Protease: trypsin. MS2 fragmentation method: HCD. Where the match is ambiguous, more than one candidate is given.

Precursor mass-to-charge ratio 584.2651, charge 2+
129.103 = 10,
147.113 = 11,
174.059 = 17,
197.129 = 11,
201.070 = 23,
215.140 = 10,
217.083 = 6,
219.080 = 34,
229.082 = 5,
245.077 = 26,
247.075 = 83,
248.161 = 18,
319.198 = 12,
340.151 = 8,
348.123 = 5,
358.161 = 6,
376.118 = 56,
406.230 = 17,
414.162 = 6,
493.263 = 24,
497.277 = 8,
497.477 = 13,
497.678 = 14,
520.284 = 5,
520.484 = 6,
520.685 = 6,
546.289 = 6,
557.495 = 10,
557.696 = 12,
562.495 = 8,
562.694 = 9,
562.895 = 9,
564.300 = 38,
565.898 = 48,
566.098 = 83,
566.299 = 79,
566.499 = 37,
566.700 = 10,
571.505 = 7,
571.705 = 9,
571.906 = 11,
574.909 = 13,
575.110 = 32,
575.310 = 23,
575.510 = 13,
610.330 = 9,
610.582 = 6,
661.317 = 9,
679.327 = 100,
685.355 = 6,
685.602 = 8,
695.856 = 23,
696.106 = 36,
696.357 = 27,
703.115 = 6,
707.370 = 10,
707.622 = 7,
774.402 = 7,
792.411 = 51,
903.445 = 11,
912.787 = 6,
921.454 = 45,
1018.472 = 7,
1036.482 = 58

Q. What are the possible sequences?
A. MDEIDASSATK
Reliability: near certain, 99%

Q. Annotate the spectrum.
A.
147.113 → y1
248.161 → y2
319.198 → y3
406.230 → y4
493.263 → y5
564.300 → y6
679.327 → y7
792.411 → y8
921.454 → y9
1036.482 → y10
247.075 → b2
376.118 → b3
129.103 → y1-H2O
546.289 → y6-H2O
661.317 → y7-H2O
774.402 → y8-H2O
903.445 → y9-H2O
1018.472 → y10-H2O
219.080 → a2
348.123 → a3
217.083 → DE-CO internal
245.077 → DE internal
340.151 → DEI-H2O internal
358.161 → DEI internal

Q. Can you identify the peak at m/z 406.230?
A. Ion y4 is the peak at m/z 406.230: the last 4 residues (SATK), charge 1+.

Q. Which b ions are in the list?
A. b2 and b3.

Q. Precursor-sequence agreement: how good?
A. Calculated m/z: 584.2635; error: +2.7 ppm.